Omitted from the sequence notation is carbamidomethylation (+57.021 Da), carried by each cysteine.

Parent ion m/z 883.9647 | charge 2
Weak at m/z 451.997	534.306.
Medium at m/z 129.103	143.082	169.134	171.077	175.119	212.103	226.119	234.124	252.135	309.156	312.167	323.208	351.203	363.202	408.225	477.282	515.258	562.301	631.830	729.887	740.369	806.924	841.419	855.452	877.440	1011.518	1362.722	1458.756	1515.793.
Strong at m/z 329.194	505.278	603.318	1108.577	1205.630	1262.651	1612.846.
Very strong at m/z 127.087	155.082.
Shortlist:
1. GPPGPVGPPGLTGPAGEPGR - 0.99
Formula: C78H123N23O24
Calculated mass: 1765.9111 Da
Error: +2.1 ppm
Share of listed intensity explained: 88%
Species: Homo sapiens
Neutral mass: 1765.915 Da
Order taken from the database: P5-V6, G10-L11, G13-A15, G16-E17, P18-G19
Assigned peaks: [(127.087, "a2"), (155.082, "b2"), (175.119, "y1"), (226.119, "int(GPA)"), (234.124, "b3-H2O"), (252.135, "b3"), (309.156, "b4"), (312.167, "y3-NH3"), (329.194, "y3"), (351.203, "int(PGPV)"), (408.225, "int(PGPVG)"), (477.282, "a6"), (505.278, "b6"), (515.258, "y5"), (534.306, "a7"), (562.301, "b7"), (603.318, "y13++"), (631.830, "y14++"), (729.887, "y16++"), (740.369, "y8"), (806.924, "y18++"), (841.419, "y9"), (855.452, "y19++"), (1011.518, "y11"), (1108.577, "y12"), (1205.630, "y13"), (1262.651, "y14"), (1515.793, "y17"), (1612.846, "y18")]

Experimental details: Organism: Homo sapiens. Digestion protease: trypsin. Which instrument? Q Exactive.